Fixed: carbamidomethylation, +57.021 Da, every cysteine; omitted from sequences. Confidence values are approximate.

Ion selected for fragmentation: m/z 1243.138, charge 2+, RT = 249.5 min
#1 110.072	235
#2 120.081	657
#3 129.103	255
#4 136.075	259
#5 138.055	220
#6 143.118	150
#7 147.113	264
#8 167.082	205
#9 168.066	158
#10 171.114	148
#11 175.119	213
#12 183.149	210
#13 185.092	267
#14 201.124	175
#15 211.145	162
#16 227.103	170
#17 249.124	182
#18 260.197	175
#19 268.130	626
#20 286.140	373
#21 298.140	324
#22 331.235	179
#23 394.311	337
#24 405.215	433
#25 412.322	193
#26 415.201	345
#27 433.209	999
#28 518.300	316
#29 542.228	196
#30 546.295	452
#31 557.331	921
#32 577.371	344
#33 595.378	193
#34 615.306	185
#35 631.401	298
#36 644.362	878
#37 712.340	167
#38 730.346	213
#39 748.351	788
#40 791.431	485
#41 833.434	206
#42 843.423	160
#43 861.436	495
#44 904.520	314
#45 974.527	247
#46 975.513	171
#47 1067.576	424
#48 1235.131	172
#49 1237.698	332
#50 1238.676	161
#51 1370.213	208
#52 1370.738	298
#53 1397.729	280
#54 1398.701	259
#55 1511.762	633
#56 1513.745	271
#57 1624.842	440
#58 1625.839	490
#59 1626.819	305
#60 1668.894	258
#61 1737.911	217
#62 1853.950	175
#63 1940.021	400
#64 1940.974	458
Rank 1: PSTFISDIINCGIYLFSPEALK
Certainty: 0.99
Mods: only the fixed ones
Theoretical neutral mass: 2484.2610 Da
Cleavages seen: 17 of 21
Taxon: Homo sapiens
Observed mass: 2484.261 Da
Residues whose order the peaks leave open: P1-S2, S6-D7, G12-I13, P18-E19
Marked peaks: 120.081 -> immonium F | 129.103 -> y(1)-H2O | 136.075 -> immonium Y | 143.118 -> internal-GI-CO | 147.113 -> y(1) | 167.082 -> b(2)-H2O | 171.114 -> internal-GI | 185.092 -> b(2) | 201.124 -> internal-IS | 227.103 -> internal-PE | 249.124 -> internal-TF | 260.197 -> y(2) | 268.130 -> b(3)-H2O | 286.140 -> b(3) | 298.140 -> internal-PEA | 331.235 -> y(3) | 405.215 -> a(4) | 415.201 -> b(4)-H2O | 433.209 -> b(4) | 518.300 -> a(5) | 546.295 -> b(5) | 557.331 -> y(5) | 615.306 -> b(6)-H2O | 644.362 -> y(6) | 730.346 -> b(7)-H2O | 748.351 -> b(7) | 791.431 -> y(7) | 843.423 -> b(8)-H2O | 861.436 -> b(8) | 904.520 -> y(8) | 974.527 -> b(9) | 1067.576 -> y(9) | 1237.698 -> y(11) | 1397.729 -> y(12) | 1511.762 -> y(13) | 1624.842 -> y(14) | 1625.839 -> y(14)+i | 1737.911 -> y(15)

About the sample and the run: The sample derives from Homo sapiens. Sample conditions: material: cells; extract: HLA class I bound peptides (immunoprecipitation); fraction: SCX fraction 3. The method of fragmentation was HCD.